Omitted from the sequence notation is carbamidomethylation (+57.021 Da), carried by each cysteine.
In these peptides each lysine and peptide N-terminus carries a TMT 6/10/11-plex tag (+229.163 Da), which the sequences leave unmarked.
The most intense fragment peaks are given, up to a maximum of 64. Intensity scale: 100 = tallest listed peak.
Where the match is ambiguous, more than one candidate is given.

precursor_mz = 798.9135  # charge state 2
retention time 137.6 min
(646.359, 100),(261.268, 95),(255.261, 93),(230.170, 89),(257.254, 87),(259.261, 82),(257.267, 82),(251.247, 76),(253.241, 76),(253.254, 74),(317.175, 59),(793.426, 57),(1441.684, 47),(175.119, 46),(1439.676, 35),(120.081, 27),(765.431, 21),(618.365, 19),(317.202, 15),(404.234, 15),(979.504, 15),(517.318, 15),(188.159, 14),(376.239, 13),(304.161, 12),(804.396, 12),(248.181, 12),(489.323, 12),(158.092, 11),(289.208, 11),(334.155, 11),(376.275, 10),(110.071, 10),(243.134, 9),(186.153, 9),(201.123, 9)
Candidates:
#1 SSLEFWVNTER, probability 0.99
Mods: only the fixed ones
Chemical formula: C69[13C]4H110N17[15N]O22
Backbone bonds with an ion: 8 of 10
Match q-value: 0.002
Observed mass: 1595.812 Da
Order not shown by the fragments: V7-T9
Matched peaks: 120.081: imm(F), 158.092: y1-NH3, 175.119: y1, 230.170: tag ion, 289.208: a1, 304.161: y2, 317.202: b1, 376.239: a2, 404.234: b2, 489.323: a3, 517.318: b3, 618.365: a4, 646.359: b4, 765.431: a5, 793.426: b5, 804.396: y6, 979.504: b6

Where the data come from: This sample is of Mytilus galloprovincialis origin. Recorded for this sample: material: oocytes; multiplexed conditions: seawater control, DMSO 1.5 M, ethylene glycol 1.5 M, each cryoprotectant with flash freezing or monitored slow freezing; fraction: 5. The proteins were cleaved with trypsin. Note that the instrument was LTQ Orbitrap Elite.